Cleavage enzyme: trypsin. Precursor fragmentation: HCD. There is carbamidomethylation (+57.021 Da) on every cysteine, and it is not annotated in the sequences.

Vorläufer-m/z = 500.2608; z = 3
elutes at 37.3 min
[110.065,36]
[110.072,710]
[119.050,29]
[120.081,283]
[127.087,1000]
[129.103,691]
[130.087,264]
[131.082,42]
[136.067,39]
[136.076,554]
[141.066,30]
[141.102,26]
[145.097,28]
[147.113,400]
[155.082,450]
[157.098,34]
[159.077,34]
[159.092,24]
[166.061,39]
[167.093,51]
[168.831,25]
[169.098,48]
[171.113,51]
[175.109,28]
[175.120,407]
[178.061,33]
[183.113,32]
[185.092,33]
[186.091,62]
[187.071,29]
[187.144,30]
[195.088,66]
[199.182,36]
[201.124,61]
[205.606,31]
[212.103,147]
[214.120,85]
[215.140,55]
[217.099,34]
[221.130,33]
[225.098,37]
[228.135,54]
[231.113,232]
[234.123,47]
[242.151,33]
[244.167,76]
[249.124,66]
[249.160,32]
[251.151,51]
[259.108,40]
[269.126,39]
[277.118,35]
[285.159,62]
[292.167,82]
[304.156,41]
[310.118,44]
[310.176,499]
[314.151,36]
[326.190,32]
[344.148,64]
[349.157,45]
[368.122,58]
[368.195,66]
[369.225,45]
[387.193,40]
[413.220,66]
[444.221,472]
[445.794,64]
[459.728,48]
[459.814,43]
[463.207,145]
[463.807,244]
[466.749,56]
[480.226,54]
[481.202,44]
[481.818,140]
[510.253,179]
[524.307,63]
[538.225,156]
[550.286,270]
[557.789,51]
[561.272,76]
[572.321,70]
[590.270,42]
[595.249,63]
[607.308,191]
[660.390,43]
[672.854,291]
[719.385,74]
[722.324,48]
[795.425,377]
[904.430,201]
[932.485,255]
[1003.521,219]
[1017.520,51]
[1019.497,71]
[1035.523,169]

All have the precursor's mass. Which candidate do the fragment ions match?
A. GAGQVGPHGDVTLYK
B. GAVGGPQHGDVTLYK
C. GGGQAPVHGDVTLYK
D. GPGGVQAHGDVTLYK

D fits best. The counts of b and y ions that match are 8 for A, 8 for B, 6 for C and 12 for D.

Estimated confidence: 99%
Peak labels: 127.087: a2, 110.072: Imm-H, 129.103: y1-H2O, 136.076: Imm-Y, 310.176: y2, 155.082: b2, 147.113: y1, 795.425: y7, 672.854: y13++, 130.087: y1-NH3, 932.485: y8, 1003.521: y9, 607.308: y11-NH3++, 212.103: b3, 214.120: int GGV, 292.167: y2-H2O, 195.088: int HG, 368.195: b5, 524.307: y4, 285.159: int GVQ, 201.124: int VT, 466.749: y8++, 215.140: int TL, 228.135: int VQ, 167.093: int HG-CO, 269.126: b4, 157.098: int GV, 183.113: int VT-H2O, 187.144: int TL-CO